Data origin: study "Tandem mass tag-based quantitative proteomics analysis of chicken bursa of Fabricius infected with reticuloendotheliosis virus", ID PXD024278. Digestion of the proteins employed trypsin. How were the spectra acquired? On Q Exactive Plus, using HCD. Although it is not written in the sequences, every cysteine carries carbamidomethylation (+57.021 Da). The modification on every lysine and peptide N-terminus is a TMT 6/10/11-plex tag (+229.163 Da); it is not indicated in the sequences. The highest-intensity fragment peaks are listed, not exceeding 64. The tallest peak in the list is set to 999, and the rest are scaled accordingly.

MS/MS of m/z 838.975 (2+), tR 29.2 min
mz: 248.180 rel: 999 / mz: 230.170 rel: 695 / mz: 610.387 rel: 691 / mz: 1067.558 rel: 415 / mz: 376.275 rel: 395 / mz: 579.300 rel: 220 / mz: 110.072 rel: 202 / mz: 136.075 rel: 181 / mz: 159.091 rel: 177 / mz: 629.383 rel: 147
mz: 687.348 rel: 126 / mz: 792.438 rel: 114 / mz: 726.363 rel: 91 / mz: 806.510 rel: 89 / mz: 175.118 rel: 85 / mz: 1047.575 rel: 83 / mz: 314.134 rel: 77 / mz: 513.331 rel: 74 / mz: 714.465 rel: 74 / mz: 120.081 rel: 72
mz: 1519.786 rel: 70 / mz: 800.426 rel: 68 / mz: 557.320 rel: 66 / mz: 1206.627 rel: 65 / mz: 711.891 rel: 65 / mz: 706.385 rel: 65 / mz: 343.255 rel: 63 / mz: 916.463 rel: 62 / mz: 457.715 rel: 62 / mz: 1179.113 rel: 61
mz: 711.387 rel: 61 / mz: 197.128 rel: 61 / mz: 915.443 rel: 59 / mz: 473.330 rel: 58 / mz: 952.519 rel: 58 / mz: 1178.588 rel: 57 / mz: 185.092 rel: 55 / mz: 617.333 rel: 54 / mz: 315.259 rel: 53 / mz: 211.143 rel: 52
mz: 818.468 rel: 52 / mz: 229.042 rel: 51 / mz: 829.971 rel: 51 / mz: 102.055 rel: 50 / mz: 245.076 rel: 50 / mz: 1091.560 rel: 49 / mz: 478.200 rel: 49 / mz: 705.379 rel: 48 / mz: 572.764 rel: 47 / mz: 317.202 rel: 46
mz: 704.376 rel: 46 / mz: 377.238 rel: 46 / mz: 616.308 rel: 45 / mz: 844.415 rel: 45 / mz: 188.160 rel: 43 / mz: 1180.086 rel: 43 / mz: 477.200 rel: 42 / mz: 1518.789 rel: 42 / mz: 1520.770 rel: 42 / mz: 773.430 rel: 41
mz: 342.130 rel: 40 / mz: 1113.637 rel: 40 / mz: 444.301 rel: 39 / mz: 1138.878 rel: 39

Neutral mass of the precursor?
1675.935 Da, found by subtracting 1.00728 from the m/z and multiplying the difference by 2.

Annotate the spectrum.
y1 (376.275), y2 (513.331), y3 (610.387), b1 (377.238), b3 (579.300), b4 (726.363), b7 (1067.558), parent-18^2 (829.971), H immonium (110.072), F immonium (120.081), intact tag (230.170)

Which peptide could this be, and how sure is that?
FSDFLLDPHK, probability 99%